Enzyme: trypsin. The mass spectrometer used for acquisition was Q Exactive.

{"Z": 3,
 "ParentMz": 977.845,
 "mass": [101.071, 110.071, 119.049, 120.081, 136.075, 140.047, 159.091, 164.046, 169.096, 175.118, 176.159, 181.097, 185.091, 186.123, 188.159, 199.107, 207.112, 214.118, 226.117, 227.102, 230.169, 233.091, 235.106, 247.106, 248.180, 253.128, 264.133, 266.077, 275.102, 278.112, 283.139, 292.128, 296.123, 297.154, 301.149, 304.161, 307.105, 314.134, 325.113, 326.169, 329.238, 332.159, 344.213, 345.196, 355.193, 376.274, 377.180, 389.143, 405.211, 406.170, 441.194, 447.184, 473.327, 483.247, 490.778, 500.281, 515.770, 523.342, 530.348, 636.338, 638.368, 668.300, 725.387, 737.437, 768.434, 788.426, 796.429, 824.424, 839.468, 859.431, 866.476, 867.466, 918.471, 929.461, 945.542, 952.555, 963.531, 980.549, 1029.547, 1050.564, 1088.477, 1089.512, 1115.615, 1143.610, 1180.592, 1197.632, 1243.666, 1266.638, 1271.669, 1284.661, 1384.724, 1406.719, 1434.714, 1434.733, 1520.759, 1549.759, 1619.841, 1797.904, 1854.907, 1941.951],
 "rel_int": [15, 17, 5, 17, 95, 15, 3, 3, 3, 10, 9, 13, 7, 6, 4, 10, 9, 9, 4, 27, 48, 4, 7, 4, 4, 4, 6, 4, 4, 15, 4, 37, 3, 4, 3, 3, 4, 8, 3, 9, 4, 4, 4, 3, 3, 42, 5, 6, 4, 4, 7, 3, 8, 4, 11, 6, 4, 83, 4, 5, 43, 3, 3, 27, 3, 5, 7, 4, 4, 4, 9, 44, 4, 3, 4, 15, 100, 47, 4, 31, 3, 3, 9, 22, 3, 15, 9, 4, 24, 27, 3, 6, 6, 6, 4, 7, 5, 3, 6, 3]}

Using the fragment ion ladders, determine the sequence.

The precursor sits at m/z 977.845 with charge 3+, so the neutral mass is 2930.513 Da.

The y ions, taken from the C-terminus, build up from water plus a proton (19.018):
y1 376.274: +357.256 = K(+229.16)
y2 523.342: +147.068 = F
y3 638.368: +115.026 = D
y4 737.437: +99.069 = V
y5 866.476: +129.039 = E
y6 963.531: +97.055 = P
y7 1050.564: +87.033 = S
y8 1197.632: +147.068 = F
y9 1284.661: +87.029 = S
MH+ - last y ion: 1646.86 = a stretch of undetermined residues

For the b series, read from the N-terminus and start from a proton (1.007):
b 500.281: +499.274 = a stretch of undetermined residues
b 725.387: +225.106 = perhaps P + Q (order unknown)
b 796.429: +71.042 = A
b 867.466: +71.037 = A
b 980.549: +113.083 = L/I
b 1143.610: +163.061 = Y
b 1271.669: +128.059 = Q
b 1434.733: +163.064 = Y

b 1434.733 plus y 1284.661 differs from the neutral mass plus two protons by 213.13 = perhaps G + R (order unknown)

Result: [499.274][225.106]AALYQY[213.13]SFSPEVDFK(+229.16), incomplete where a mass is shown. Read L as L or I.

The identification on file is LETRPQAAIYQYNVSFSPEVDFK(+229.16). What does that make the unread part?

LETR accounts for the 499.274 gap (calc. 499.275).
PQ accounts for the 225.106 gap (calc. 225.111).
NV accounts for the 213.13 gap (calc. 213.111).
The whole peptide comes to 2930.502 Da, against 2930.513 measured.

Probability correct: 99%
Assigned peaks: 963.53 [y6] | 136.08 [Imm-Y] | 523.34 [y2] | 230.17 [intact tag] | 980.55 [b9] | 867.47 [b8] | 638.37 [y3] | 376.27 [y1] | 292.13 [int(YQ)] | 1050.56 [y7] | 227.10 [int(PE)] | 737.44 [y4] | 1284.66 [y9] | 1271.67 [b11] | 1143.61 [b10] | 120.08 [Imm-F] | 1197.63 [y8] | 101.07 [Imm-Q] | 278.11 [int(YN)] | 952.56 [a9] | 490.78 [b9^2] | 199.11 [int(PE-CO)] | 866.48 [y5] | 1115.62 [a10] | 326.17 [b3-H2O] | 207.11 [int(SF-CO)] | 214.12 [int(NV)] | 314.13 [int(SPE)] | 235.11 [int(SF)] | 185.09 [int(SP)] | 441.19 [int(PEVD)] | 796.43 [b7] | 186.12 [int(NV-CO)] | 500.28 [b4] | 264.13 [int(YQ-CO)] | 1434.73 [b12] | 377.18 [int(YNV)] | 636.34 [b11^2] | 283.14 [int(NVS-H2O)] | 824.42 [b14^2] | 839.47 [a8] | 297.15 [int(PQA)] | 859.43 [b15-NH3^2] | 226.12 [int(PQ)] | 405.21 [int(IYQ)] | 406.17 [int(QYN)] | 332.16 [int(FSP)] | 725.39 [b6] | 301.15 [int(NVS)] | 768.43 [a7] | 296.12 [int(SPE-H2O)]